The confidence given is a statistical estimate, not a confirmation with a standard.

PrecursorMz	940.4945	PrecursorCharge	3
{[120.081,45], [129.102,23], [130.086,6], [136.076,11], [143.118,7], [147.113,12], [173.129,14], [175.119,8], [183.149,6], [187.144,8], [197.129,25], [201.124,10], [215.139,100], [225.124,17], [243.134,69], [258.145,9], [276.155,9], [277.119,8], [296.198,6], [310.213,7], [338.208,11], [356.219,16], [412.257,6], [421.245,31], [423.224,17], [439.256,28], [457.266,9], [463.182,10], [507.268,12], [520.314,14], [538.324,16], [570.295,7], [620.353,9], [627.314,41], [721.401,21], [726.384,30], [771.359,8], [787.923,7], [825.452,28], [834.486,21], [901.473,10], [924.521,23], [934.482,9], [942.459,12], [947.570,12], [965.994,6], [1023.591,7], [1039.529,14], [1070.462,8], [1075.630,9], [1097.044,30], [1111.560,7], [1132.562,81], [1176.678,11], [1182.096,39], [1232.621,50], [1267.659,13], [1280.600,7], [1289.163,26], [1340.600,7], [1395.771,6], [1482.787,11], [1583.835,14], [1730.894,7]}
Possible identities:
- ELLTVADFEAFTSKDEVVVVGFFEK (0.99)
Formula: C132H199N27O41 | Mass error: +10.6 ppm | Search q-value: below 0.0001 | Observed mass: 2818.462 Da | Residues whose order the peaks leave open: E1-L2, S13-K14, D15-E16
Ion assignments:
m/z 120.081: immonium F
m/z 129.102: y1-H2O
m/z 130.086: y1-NH3
m/z 147.113: y1
m/z 173.129: internal-TV-CO
m/z 201.124: internal-TV
m/z 215.139: a2
m/z 225.124: b2-H2O
m/z 243.134: b2
m/z 258.145: y2-H2O
m/z 276.155: y2
m/z 277.119: internal-FE
m/z 338.208: b3-H2O
m/z 356.219: b3
m/z 423.224: y3
m/z 439.256: b4-H2O
m/z 457.266: b4
m/z 463.182: internal-ADFE
m/z 538.324: b5-H2O
m/z 570.295: y4
m/z 627.314: y5
m/z 726.384: y6
m/z 825.452: y7
m/z 901.473: y16++
m/z 924.521: y8
m/z 934.482: p-H2O+++
m/z 965.994: y17++
m/z 1023.591: y9
m/z 1039.529: y18++
m/z 1097.044: y19++
m/z 1132.562: y20++
m/z 1182.096: y21++
m/z 1232.621: y22++
m/z 1267.659: y11
m/z 1289.163: y23++
m/z 1482.787: y13
m/z 1583.835: y14
m/z 1730.894: y15

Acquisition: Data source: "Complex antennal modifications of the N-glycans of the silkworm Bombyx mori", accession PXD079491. Source organism: Bombyx mori. The study characterises the N-glycome and N-glycoproteome of the silkworm Bombyx mori larvae and pupae, including virus-susceptible and virus-resistant strains, and finds glucuronylated and phosphorylcholine-modified glycans. The deposited run is a HILIC-enriched tryptic glycopeptide sample used to identify which proteins carry these glycans. Recorded for this sample: extract: HILIC glycopeptide enrichment, trypsin in-solution digest. Enzyme used for proteolysis: trypsin. Instrument: Q Exactive HF; fragmentation: HCD.